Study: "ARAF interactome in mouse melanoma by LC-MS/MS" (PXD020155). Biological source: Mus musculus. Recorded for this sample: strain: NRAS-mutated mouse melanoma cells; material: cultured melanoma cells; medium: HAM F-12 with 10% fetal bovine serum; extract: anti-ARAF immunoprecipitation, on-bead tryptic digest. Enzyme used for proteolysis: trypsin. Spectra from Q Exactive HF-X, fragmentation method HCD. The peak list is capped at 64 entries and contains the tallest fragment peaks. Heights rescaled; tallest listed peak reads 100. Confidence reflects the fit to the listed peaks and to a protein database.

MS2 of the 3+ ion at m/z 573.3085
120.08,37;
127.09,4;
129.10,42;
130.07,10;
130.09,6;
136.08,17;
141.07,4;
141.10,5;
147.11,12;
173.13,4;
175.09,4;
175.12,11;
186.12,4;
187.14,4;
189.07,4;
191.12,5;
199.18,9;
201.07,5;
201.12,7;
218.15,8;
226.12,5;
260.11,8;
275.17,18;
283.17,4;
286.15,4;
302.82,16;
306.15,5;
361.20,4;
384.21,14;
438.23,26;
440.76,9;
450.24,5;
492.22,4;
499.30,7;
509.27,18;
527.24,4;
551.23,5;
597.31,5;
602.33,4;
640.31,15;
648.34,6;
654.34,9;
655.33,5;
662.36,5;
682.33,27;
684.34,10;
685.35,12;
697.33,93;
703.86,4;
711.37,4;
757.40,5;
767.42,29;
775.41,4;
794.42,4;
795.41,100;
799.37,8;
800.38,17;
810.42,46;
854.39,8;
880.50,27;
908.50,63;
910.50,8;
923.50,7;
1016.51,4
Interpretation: FGRYSALIIGMAYGAK (99%)
Modified residues: none
Calculated monoisotopic mass: 1716.9021 Da
Error: +0.9 ppm
Intensity explained: 70%
Cleavages seen: 12 of 15
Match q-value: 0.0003
Taxon: Mus musculus
Peak labels: 147.11 = y1; 218.15 = y2; 275.17 = y3; 438.23 = y4; 509.27 = y5; 640.31 = y6; 697.33 = y7; 810.42 = y8; 923.50 = y9; 361.20 = b3; 306.15 = b5(2+); 682.33 = b6; 795.41 = b7; 908.50 = b8; 129.10 = y1-H2O; 130.09 = y1-NH3; 201.12 = y2-NH3; 767.42 = a7; 880.50 = a8; 189.07 = GM internal; 260.11 = GMA internal; 120.08 = imm(F); 136.08 = imm(Y)